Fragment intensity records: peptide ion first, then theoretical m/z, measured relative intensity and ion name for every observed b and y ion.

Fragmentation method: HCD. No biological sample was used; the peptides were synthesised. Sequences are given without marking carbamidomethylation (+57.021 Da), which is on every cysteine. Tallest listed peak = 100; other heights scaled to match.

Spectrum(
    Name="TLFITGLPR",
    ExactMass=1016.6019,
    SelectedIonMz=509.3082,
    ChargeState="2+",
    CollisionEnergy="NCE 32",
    moz=np.array([175.119, 215.139, 272.172, 362.207, 385.256, 402.242, 442.277, 543.325, 656.409, 803.477]),
    RelativeIntensity=np.array([2, 65, 8, 25, 3, 1, 28, 91, 52, 100]),
    ion=["y1", "b2", "y2", "b3", "y3", "y7^2", "y4", "y5", "y6", "y7"]
)

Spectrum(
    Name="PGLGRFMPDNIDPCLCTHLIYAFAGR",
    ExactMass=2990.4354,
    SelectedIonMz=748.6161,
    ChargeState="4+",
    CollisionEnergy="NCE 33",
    moz=np.array([155.081, 175.119, 232.140, 268.166, 303.178, 314.682, 325.187, 380.202, 428.729, 450.246, 481.288, 486.242, 521.283, 524.290, 543.263, 560.278, 599.805, 628.357, 654.830, 657.319, 684.346, 711.372, 759.397, 791.387, 797.430, 839.913, 842.403, 856.450, 897.427, 910.515, 946.461, 965.468, 971.477, 1047.573, 1068.504, 1085.520, 1148.621, 1198.604, 1308.652, 1313.631, 1421.736]),
    RelativeIntensity=np.array([25, 23, 12, 12, 10, 4, 3, 8, 4, 19, 8, 20, 25, 8, 40, 13, 6, 8, 10, 23, 60, 16, 57, 22, 63, 100, 3, 5, 20, 38, 3, 11, 28, 31, 10, 44, 21, 6, 19, 13, 10]),
    ion=["b2", "y1", "y2", "b3", "y3", "b6^2", "b4", "b7^2", "b8^2", "y4", "b5", "b9^2", "y5", "y9^2", "b10^2", "y14^3", "b11^2", "b6", "y11^2", "b12^2", "y6", "y12^2", "b7", "y13^2", "y7", "y14^2", "b15^2", "b8", "y15^2", "y8", "y24^3", "y25^3", "b9", "y9", "y18^2", "b10", "y10", "b11", "y11", "b12", "y12"]
)

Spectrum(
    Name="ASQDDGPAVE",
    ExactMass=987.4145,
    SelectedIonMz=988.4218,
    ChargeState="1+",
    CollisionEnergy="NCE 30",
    moz=np.array([148.060, 247.129, 402.162, 415.219, 472.240, 517.189, 574.210, 671.263, 742.300, 841.369]),
    RelativeIntensity=np.array([7, 41, 14, 100, 42, 13, 19, 14, 47, 24]),
    ion=["y1", "y2", "b4", "y4", "y5", "b5", "b6", "b7", "b8", "b9"]
)

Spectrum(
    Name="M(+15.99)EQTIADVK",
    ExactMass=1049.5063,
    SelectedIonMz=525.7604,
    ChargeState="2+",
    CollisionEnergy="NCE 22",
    moz=np.array([147.113, 246.181, 277.085, 361.208, 387.721, 405.144, 432.245, 506.192, 545.329, 619.276, 646.377, 690.313, 774.436, 805.340, 903.478, 904.408]),
    RelativeIntensity=np.array([25, 100, 51, 22, 4, 32, 49, 16, 23, 12, 51, 7, 53, 26, 11, 5]),
    ion=["y1", "y2", "b2", "y3", "y7^2", "b3", "y4", "b4", "y5", "b5", "y6", "b6", "y7", "b7", "y8", "b8"]
)

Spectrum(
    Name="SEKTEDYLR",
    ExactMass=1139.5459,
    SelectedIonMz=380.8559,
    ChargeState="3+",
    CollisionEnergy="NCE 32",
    moz=np.array([144.605, 175.119, 217.082, 226.137, 288.203, 345.177, 446.225, 451.266, 462.743, 566.293, 575.267, 690.294, 695.336, 796.384]),
    RelativeIntensity=np.array([1, 83, 13, 3, 100, 6, 11, 100, 12, 63, 5, 7, 33, 80]),
    ion=["y2^2", "y1", "b2", "y3^2", "y2", "b3", "b4", "y3", "y7^2", "y4", "b5", "b6", "y5", "y6"]
)

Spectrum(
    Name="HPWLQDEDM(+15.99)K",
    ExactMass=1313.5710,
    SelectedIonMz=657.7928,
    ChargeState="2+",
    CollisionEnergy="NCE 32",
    moz=np.array([147.113, 235.119, 294.148, 409.175, 421.198, 534.282, 538.218, 540.737, 589.263, 653.245, 662.341, 777.368, 781.303, 894.387, 906.410, 1021.437, 1080.467, 1168.473, 1177.519]),
    RelativeIntensity=np.array([16, 100, 51, 7, 5, 3, 11, 1, 36, 9, 3, 4, 9, 20, 4, 12, 20, 4, 15]),
    ion=["y1", "b2", "y2", "y3", "b3", "b4", "y4", "y8^2", "y9^2", "y5", "b5", "b6", "y6", "y7", "b7", "b8", "y8", "b9", "y9"]
)

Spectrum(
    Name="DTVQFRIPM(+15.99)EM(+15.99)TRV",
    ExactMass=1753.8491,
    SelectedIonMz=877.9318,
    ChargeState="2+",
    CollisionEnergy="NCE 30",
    moz=np.array([217.082, 274.187, 316.150, 375.235, 444.209, 522.270, 656.331, 747.378, 819.392, 820.418, 860.462, 895.401, 1008.485, 1233.593]),
    RelativeIntensity=np.array([12, 12, 6, 12, 18, 12, 6, 24, 12, 100, 47, 24, 6, 12]),
    ion=["b2", "y2", "b3", "y3", "b4", "y4", "y10^2", "b6", "b13^2", "y13^2", "b7", "y7", "y8", "b10"]
)